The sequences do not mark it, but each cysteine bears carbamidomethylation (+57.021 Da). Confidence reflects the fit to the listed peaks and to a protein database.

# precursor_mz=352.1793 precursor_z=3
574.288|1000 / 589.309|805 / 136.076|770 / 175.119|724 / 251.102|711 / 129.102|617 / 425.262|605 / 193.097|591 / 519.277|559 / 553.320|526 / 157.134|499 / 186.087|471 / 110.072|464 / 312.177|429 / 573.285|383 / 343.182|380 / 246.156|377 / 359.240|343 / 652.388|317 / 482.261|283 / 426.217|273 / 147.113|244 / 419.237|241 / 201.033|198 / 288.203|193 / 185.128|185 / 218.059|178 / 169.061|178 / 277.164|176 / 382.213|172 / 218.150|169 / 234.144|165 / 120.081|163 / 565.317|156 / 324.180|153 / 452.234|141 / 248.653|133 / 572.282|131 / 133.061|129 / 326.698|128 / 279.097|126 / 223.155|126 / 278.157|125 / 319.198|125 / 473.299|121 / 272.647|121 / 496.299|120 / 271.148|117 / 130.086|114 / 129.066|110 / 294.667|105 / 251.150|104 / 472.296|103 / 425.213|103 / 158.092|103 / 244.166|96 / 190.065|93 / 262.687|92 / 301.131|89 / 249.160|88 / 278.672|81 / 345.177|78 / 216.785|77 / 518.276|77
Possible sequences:
- GCGQVGHLAR, 99%
Modified residues: only the fixed ones | Monoisotopic mass: 1053.5138 Da | Matched intensity: 24% | Backbone bonds with an ion: 7 of 9 | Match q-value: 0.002 | Protein match: Zinc knuckle domain protein (A0A0F7SHP6) | Location: 143-152 | Measured neutral mass: 1053.516 Da | Specificity: one end was not made by the enzyme | Order not shown by the fragments: G1-C2, G3-Q4
Labelled peaks: 110.072 immonium H | 158.092 y1-NH3 | 175.119 y1 | 190.065 a2 | 218.059 b2 | 246.156 y2 | 248.653 y4++ | 277.164 y5++ | 326.698 y6++ | 359.240 y3 | 382.213 y7-NH3++ | 419.237 y8++ | 496.299 y4 | 553.320 y5 | 652.388 y6

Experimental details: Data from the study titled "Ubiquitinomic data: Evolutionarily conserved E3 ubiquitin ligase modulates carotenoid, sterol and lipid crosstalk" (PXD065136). Source species: Phaffia rhodozyma. Conditions of this sample: strain: CBS 6938; genotype: wild type; material: cells; time: 12 h culture; extract: K-ε-GG ubiquitin remnant peptide enrichment. Proteins were cut into peptides with trypsin. Spectra were acquired by HCD fragmentation; the instrument was Q Exactive HF-X.